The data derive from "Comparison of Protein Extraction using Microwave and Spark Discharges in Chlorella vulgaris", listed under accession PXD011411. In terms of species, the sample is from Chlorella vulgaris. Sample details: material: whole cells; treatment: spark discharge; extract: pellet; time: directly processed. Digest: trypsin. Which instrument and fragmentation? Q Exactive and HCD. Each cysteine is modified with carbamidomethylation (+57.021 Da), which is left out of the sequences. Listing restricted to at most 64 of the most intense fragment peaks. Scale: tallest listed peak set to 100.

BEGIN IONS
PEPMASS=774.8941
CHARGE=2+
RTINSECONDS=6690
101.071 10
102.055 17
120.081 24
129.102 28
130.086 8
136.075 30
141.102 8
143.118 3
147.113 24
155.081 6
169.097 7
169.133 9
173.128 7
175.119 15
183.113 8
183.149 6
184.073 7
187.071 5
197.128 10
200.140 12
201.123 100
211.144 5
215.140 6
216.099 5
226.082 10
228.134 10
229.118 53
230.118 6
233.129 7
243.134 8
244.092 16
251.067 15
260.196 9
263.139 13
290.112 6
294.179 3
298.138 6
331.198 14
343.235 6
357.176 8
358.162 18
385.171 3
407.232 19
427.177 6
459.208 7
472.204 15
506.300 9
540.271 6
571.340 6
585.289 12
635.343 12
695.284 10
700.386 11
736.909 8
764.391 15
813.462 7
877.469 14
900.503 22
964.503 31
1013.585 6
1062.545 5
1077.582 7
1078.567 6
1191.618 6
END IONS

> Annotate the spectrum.
201.123  a2
229.118  b2
964.503  y8
129.102  y1-H2O
147.113  y1
900.503  y8-CH4SO
407.232  y3
358.162  b3
102.055  imm(E)
244.092  int. EN
472.204  b4
764.391  y6
877.469  y7
585.289  b5
200.140  int. NL-CO
635.343  y5
700.386  y6-CH4SO
226.082  int. EN-H2O
228.134  int. NL
506.300  y4
260.196  y2
357.176  int. LEN
243.134  int. LE
130.086  y1-NH3
1077.582  y9
459.208  int. SIEE
1191.618  y10
343.235  y3-CH4SO
1013.585  y9-CH4SO
215.140  int. LE-CO
571.340  y5-CH4SO
216.099  int. EN-CO

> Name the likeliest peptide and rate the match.
DLENLSIEEVM(+15.99)LK
Posterior probability: 99%

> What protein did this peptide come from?
Superoxide dismutase (D9Q98_003245, A0A9D4YZ89), residues 79 to 91.

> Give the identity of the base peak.
Assignment for m/z 201.123: a2, i.e. the first 2 residues (DL), charge 1+, minus CO.

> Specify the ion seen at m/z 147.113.
mz=147.113; ion=y1; description=the last residue (K), charge 1+